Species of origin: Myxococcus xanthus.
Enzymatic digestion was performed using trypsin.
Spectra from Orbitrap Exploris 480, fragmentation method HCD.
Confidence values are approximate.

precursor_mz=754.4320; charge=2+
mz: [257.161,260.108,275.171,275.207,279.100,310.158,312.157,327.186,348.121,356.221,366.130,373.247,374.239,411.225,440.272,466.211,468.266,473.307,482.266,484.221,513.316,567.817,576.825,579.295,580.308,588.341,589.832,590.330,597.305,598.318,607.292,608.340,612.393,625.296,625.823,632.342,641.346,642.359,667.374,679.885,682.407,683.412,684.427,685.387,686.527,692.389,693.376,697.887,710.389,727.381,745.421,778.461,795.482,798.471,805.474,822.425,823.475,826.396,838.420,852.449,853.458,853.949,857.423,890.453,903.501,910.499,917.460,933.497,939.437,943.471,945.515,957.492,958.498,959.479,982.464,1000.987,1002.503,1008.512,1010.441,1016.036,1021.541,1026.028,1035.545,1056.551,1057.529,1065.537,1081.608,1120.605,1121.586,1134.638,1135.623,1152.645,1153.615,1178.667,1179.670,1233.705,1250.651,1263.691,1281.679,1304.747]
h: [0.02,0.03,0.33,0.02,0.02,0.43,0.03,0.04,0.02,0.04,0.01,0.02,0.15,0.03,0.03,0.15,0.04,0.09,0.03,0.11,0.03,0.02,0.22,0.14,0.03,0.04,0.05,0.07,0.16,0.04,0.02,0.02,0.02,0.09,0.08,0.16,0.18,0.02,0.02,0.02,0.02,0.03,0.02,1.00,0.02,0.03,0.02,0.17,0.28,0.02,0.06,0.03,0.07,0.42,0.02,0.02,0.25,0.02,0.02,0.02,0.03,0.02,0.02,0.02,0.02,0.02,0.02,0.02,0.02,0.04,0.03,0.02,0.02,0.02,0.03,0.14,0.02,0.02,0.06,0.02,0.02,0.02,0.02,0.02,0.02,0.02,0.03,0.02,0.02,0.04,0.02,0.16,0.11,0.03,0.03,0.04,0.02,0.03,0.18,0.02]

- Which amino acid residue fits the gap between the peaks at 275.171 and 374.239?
  For a gap of 99.068, the match is valine (V), with residue mass 99.068.

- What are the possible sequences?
    LLEK[Biotin]LPDVVAGK, 90%

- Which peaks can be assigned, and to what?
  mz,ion
257.161,y3-H2O
275.171,y3
312.157,internal PDV
356.221,b3
374.239,y4
411.225,internal PDVV
440.272,internal K[Biotin]L-CO
466.211,internal EK[Biotin]-H2O
468.266,internal K[Biotin]L
473.307,y5
484.221,internal EK[Biotin]
567.817,b8++
576.825,y9++
579.295,internal LEK[Biotin]-H2O
588.341,y6
597.305,internal LEK[Biotin]
608.340,b9-H2O++
632.342,y10-H2O++
641.346,y10++
667.374,y7-H2O
685.387,y7
697.887,y11++
710.389,b4
745.421,p-H2O++
795.482,a5
798.471,y8
823.475,b5
903.501,b6-NH3
1035.545,b7
1135.623,y9-NH3
1152.645,y9
1233.705,b9
1281.679,y10

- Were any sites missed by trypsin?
  There are none.

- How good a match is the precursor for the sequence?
  With a calculated m/z of 754.4313, the error comes to +1.0 ppm.